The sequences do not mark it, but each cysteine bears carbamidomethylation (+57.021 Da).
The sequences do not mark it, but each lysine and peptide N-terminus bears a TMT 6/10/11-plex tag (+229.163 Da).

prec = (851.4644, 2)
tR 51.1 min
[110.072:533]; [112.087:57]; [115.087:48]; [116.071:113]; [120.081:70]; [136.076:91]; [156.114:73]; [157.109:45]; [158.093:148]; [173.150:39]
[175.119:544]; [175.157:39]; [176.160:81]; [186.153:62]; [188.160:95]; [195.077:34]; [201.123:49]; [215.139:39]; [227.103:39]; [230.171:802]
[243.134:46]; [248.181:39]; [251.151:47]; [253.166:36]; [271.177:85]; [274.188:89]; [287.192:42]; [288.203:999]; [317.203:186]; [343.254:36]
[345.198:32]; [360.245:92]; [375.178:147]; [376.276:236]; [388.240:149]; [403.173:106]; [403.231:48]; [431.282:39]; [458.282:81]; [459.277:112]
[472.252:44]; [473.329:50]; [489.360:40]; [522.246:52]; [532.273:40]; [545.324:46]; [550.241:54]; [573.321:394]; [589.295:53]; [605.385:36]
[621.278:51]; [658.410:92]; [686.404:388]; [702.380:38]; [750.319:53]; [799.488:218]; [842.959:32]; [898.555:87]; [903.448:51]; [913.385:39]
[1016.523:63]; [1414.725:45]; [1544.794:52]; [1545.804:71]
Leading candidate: SAANLIVE[Methyl]EEDLR [0.45] or SAANLIVEE[Methyl]EDLR [0.45] or other [0.10]
Source protein: Titin (Ttn, A2ASS6)
Residues: 14512-14524
Species: Mus musculus
Measured neutral mass: 1700.914 Da
Identified fragments (best match):
[110.072:533] [?]; [112.087:57] [Imm-R-NH3]; [115.087:48] [?]; [116.071:113] [?]; [120.081:70] [?]; [136.076:91] [?]; [156.114:73] [?]; [157.109:45] [y1-H2O]; [158.093:148] [y1-NH3]; [173.150:39] [?]
[175.119:544] [y1]; [175.157:39] [?]; [176.160:81] [?]; [186.153:62] [?]; [188.160:95] [?]; [195.077:34] [?]; [201.123:49] [?]; [215.139:39] [internal VE[Methyl]-CO]; [227.103:39] [?]; [230.171:802] [tag ion]
[243.134:46] [internal VE[Methyl]]; [248.181:39] [?]; [251.151:47] [?]; [253.166:36] [?]; [271.177:85] [y2-NH3]; [274.188:89] [?]; [287.192:42] [?]; [288.203:999] [y2]; [317.203:186] [b1]; [343.254:36] [?]
[345.198:32] [?]; [360.245:92] [a2]; [375.178:147] [?]; [376.276:236] [?]; [388.240:149] [b2]; [403.173:106] [?]; [403.231:48] [y3]; [431.282:39] [a3]; [458.282:81] [?]; [459.277:112] [b3]
[472.252:44] [?]; [473.329:50] [?]; [489.360:40] [?]; [522.246:52] [?]; [532.273:40] [y4]; [545.324:46] [a4]; [550.241:54] [?]; [573.321:394] [b4]; [589.295:53] [?]; [605.385:36] [?]
[621.278:51] [?]; [658.410:92] [a5]; [686.404:388] [b5]; [702.380:38] [?]; [750.319:53] [?]; [799.488:218] [b6]; [842.959:32] [prec-NH3^2+]; [898.555:87] [b7]; [903.448:51] [y7]; [913.385:39] [?]
[1016.523:63] [y8]; [1414.725:45] [b11]; [1544.794:52] [?]; [1545.804:71] [?]

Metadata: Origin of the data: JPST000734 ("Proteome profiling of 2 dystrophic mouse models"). The sample under study is from Mus musculus. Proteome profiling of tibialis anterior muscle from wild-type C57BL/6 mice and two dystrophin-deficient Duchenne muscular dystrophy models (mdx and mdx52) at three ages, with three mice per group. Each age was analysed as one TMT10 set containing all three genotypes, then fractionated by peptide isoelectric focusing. The sample: strain: C57BL/6 background; material: tibialis anterior muscle; health: mixed: healthy and Duchenne muscular dystrophy models; time: 16 weeks of age; multiplexed genotypes: wild type, mdx, mdx52 (3 mice each); fraction: IEF fraction 31. The proteins underwent trypsin digestion. Note that the data were acquired on Q Exactive with HCD fragmentation.